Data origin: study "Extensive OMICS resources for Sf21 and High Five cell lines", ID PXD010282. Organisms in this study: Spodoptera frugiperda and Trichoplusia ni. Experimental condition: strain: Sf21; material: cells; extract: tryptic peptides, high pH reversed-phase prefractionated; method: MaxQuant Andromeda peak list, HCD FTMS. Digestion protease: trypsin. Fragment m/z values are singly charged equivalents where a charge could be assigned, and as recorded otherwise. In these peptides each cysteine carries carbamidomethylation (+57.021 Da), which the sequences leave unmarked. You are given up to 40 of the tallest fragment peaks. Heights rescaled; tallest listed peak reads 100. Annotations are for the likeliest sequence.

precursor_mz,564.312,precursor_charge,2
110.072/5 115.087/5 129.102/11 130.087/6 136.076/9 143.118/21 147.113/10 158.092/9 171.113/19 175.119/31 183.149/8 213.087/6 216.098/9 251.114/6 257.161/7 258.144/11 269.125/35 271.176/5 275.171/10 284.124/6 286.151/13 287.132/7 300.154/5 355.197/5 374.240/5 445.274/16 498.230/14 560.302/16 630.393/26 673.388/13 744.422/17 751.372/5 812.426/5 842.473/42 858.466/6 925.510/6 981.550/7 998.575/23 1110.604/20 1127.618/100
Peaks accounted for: y(1)-NH3 (158.092); y(1) (175.119); b(2)-NH3 (269.125); y(2)-NH3 (271.176); internal PDA (284.124); b(2) (286.151); internal DAI (300.154); b(4) (498.230); y(6) (630.393); b(7)-H2O (751.372); y(8) (842.473); y(9)-NH3 (981.550); y(9) (998.575); p (1127.618)
Best match: ERPDAISALR (confidence 0.90)
Modified residues: none
Molecular formula: C47H82N16O16
Theoretical neutral mass: 1126.6095 Da
Share of listed intensity explained: 56%
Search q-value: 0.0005
Order taken from the database: P3-D4, A5-L9